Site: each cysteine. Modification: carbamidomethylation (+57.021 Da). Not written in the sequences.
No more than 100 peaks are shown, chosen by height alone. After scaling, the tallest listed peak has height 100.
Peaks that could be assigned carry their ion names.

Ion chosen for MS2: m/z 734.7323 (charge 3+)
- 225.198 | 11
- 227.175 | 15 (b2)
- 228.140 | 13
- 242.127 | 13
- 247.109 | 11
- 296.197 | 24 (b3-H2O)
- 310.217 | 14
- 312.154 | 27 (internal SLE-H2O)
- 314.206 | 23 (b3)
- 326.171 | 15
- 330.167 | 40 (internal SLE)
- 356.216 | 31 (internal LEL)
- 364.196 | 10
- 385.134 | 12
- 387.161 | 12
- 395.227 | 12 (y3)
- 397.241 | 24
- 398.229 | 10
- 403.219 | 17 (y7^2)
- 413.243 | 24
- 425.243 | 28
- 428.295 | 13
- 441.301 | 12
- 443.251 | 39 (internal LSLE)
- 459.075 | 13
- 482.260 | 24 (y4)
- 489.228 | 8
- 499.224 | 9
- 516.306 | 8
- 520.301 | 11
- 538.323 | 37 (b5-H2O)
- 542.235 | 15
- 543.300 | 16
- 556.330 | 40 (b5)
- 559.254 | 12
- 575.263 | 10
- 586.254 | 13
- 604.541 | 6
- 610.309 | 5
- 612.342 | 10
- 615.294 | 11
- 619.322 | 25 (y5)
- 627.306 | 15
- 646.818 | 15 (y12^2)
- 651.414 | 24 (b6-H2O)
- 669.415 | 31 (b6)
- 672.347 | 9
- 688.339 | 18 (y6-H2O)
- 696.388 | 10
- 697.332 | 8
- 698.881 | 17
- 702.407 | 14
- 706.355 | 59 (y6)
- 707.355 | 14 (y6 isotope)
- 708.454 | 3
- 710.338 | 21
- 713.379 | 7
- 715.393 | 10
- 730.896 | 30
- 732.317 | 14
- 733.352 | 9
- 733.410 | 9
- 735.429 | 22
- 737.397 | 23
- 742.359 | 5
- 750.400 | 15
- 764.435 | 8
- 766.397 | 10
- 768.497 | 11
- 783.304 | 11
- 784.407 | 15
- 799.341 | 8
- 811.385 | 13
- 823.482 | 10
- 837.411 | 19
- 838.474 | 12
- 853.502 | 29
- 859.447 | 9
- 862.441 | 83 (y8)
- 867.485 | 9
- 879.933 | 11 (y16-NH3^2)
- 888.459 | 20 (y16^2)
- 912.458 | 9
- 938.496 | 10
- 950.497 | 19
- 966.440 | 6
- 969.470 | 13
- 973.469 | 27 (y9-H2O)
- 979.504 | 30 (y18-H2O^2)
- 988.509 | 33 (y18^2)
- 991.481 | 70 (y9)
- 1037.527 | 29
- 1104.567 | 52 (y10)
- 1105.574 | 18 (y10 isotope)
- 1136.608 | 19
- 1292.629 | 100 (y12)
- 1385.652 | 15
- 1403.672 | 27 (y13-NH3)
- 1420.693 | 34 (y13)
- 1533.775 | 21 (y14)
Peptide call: ILSLELLQGMLEGVSHSFTK
Assignment confidence: 99%
PTMs: none
Calculated mass: 2201.1766 Da
Cleavages seen: 15 of 19
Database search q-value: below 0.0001
Precursor neutral mass: 2201.175 Da
Order not fixed by the main ion series: G9-M10, F18-K20

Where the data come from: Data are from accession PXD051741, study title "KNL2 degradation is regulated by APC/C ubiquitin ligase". Species: Arabidopsis thaliana. Sample conditions: extract: IgG bead affinity purification, in-gel tryptic digest. The proteins had been digested by trypsin. Spectra from maXis.